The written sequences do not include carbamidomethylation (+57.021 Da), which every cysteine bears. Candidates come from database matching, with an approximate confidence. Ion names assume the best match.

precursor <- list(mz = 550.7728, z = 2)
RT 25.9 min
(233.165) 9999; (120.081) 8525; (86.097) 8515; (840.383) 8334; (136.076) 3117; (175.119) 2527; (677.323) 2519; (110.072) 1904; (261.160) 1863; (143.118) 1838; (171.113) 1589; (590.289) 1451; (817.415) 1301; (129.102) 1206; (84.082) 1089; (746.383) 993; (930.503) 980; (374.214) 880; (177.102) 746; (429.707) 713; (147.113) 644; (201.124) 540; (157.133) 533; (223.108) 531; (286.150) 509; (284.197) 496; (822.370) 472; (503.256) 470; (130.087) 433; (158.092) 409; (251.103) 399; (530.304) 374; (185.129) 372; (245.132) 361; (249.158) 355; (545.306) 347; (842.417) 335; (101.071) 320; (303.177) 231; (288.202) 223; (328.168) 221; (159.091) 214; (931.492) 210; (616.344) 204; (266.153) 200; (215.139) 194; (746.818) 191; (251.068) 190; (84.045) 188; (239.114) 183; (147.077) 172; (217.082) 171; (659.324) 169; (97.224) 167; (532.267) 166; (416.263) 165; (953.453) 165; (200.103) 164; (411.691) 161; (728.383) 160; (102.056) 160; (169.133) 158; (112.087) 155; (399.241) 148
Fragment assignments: 175.119 = y1 | 303.177 = y2 | 374.214 = y3 | 503.256 = y4 | 590.289 = y5 | 677.323 = y6 | 840.383 = y7 | 261.160 = b2 | 158.092 = y1-NH3 | 286.150 = y2-NH3 | 822.370 = y7-H2O | 411.691 = y7-H2O^2 | 233.165 = a2 | 200.103 = internal AQ | 217.082 = internal SE | 223.108 = internal YS-CO | 251.103 = internal YS | 84.045 = imm E-H2O | 86.097 = imm L/I | 101.071 = imm Q | 102.056 = imm E | 112.087 = imm R-NH3 | 120.081 = imm F | 136.076 = imm Y
First choice: FIYSSEAQR
Confidence: 99%
Other possibilities: none found
Molecular formula: C49H73N13O16 | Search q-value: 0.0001 | Protein's organism: Myxococcus xanthus | Neutral mass: 1099.531 Da

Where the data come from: The sample comes from Myxococcus xanthus DK 1622. Conditions of this sample: strain: DK1622 derivative. The proteins underwent trypsin digestion. The instrument in this experiment was Q Exactive.